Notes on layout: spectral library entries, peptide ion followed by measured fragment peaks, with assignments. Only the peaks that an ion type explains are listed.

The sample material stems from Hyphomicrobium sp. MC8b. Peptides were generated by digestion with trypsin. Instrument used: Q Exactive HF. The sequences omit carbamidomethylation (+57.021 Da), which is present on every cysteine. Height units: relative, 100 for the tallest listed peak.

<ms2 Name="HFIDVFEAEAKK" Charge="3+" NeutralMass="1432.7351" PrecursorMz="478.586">
<mz_array>102.0553 110.0715 120.0809 129.1022 130.0862 147.1126 173.0925 183.0761 200.1395 201.0868 233.1639 249.1229 257.1393 261.1572 275.2092 277.1169 285.1344 346.2451 376.1858 380.2086 398.2170 457.2748 475.2845 495.2320 513.2453 546.3236 584.3185 612.3150 657.3517 675.3577</mz_array>
<intensity_array>10.9 27.4 100.0 40.9 5.6 9.3 5.4 2.7 7.5 6.6 1.1 3.2 10.2 1.3 4.1 2.7 16.6 5.3 2.7 5.9 2.5 1.2 2.2 2.0 15.1 4.4 3.7 9.2 2.3 3.7</intensity_array>
<ann>"imm. E" "imm. H" "imm. F" "y(1)-18" "y(1)-17" "y(1)" "int EA-28" "int EA-18" "int AK" "int EA" "int FI-28" "int FE-28" "a(2)" "int FI" "y(2)" "int FE" "b(2)" "y(3)" "int FID" "b(3)-18" "b(3)" "y(4)-18" "y(4)" "b(4)-18" "b(4)" "y(5)" "a(5)" "b(5)" "y(6)-18" "y(6)"</ann>
</ms2>
Est. probability: 99%

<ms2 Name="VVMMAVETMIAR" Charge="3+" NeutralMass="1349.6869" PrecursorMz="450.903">
<mz_array>102.0554 104.0531 158.0932 171.1490 175.1189 185.1276 199.1441 203.0856 203.1215 229.1296 231.1170 233.0950 235.0938 246.1562 263.0877 302.1534 330.1854 334.1253 359.2392 401.2238 433.1949 490.2809 591.3264 702.3584 720.3661 801.4288 819.4357 872.4616</mz_array>
<intensity_array>34.3 67.5 9.0 79.1 100.0 9.2 45.7 14.9 8.4 29.6 26.2 14.4 36.0 50.0 34.4 27.6 26.2 41.7 93.2 15.2 33.3 59.3 63.3 42.0 26.4 11.5 10.0 16.1</intensity_array>
<ann>"imm. E" "imm. M" "y(1)-17" "a(2)" "y(1)" "int IA" "b(2)" "int MA" "int VM-28" "y(2)-17" "int VM" "int TM" "int MM-28" "y(2)" "int MM" "int MAV" "b(3)" "int MMA" "y(3)" "y(7)-18^2" "int VMMA" "y(4)" "y(5)" "y(6)-18" "y(6)" "y(7)-18" "y(7)" "y(8)-18"</ann>
</ms2>
Est. probability: 99%